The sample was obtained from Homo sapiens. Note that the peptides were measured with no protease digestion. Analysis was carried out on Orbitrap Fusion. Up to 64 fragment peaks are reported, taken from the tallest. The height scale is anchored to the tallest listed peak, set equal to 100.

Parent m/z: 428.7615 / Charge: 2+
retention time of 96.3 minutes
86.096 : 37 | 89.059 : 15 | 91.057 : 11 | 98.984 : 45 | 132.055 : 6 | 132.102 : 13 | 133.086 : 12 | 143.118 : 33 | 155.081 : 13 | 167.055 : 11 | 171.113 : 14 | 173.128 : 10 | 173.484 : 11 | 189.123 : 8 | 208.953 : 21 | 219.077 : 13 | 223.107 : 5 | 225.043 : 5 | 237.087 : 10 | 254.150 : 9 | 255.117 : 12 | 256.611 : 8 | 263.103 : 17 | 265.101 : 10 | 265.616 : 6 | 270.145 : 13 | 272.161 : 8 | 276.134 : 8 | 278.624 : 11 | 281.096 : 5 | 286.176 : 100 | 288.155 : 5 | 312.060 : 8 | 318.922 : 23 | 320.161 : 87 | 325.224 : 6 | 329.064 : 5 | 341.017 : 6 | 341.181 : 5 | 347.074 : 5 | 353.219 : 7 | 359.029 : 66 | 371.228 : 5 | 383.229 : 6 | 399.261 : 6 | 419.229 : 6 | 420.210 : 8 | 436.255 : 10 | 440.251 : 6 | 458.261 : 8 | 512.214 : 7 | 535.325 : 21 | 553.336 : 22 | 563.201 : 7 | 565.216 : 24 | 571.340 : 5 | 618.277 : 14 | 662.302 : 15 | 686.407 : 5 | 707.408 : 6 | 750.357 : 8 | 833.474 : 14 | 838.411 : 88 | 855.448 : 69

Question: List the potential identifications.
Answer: GLTVSIPGL
Est. probability: 99%

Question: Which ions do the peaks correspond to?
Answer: Imm-L/I at 86.10 | y1 at 132.10 | a2 at 143.12 | b2 at 171.11 | y2 at 189.12 | b3-H2O at 254.15 | internal TVS-H2O at 270.15 | b3 at 272.16 | y3 at 286.18 | internal TVS at 288.16 | b4-H2O at 353.22 | b4 at 371.23 | y4 at 399.26 | b5-H2O at 440.25 | b5 at 458.26 | b6-H2O at 553.34 | b6 at 571.34 | y7 at 686.41 | b8-H2O at 707.41